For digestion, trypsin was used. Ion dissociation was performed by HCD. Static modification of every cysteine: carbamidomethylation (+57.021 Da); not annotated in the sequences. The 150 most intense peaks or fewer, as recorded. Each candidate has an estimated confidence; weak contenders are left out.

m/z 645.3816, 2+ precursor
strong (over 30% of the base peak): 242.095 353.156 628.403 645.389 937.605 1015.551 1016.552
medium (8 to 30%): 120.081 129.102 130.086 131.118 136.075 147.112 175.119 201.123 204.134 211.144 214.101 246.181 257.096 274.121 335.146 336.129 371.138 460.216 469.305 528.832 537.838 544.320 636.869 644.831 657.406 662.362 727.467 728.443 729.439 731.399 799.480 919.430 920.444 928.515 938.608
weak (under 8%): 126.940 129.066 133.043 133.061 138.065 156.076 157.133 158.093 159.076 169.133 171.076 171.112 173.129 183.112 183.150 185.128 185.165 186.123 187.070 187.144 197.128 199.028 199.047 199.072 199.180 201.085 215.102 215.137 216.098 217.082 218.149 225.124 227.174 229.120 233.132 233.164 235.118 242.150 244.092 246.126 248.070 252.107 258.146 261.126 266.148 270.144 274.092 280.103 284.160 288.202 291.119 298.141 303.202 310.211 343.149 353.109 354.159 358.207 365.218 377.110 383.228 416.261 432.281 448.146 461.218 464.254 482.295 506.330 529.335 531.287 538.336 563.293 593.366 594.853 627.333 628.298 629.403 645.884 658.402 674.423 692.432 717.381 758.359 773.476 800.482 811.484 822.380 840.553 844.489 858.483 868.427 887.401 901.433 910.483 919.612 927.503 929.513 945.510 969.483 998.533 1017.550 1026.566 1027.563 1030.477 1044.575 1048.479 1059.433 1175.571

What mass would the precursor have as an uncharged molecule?
1288.749 Da, i.e. (m/z − 1.00728) × 2.

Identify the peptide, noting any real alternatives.
- TNHPLVPVSVVK, 99%

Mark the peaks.
y1-H2O (129.102) | y1-NH3 (130.086) | y1 (147.112) | internal-VP-CO (169.133) | internal-PL-CO (183.150) | internal-VP (197.128) | b2-NH3 (199.072) | internal-PL (211.144) | b2 (216.098) | internal-HP (235.118) | y2 (246.181) | internal-NH (252.107) | internal-PVS-H2O (266.148) | internal-PVS (284.160) | internal-PLV (310.211) | b3-H2O (335.146) | b3-NH3 (336.129) | b3 (353.156) | b3 13C (354.159) | internal-VPVS (383.228) | y4 (432.281) | b9-H2O^2+ (464.254) | y9^2+ (469.305) | internal-PVSVV (482.295) | internal-PLVPV (506.330) | y10-H2O^2+ (528.832) | y10-H2O^2+ 13C (529.335) | y10^2+ (537.838) | y10^2+ 13C (538.336) | b5 (563.293) | internal-PLVPVS (593.366) | y11^2+ (594.853) | y6 (628.403) | y6 13C (629.403) | precursor-NH3^2+ (636.869) | b6 (662.362) | y7 (727.467) | y8 (840.553) | b8 (858.483) | b9-H2O (927.503) | y9 (937.605) | y9 13C (938.608) | b9 (945.510) | b10-H2O (1026.566) | b10-H2O 13C (1027.563) | b10 (1044.575)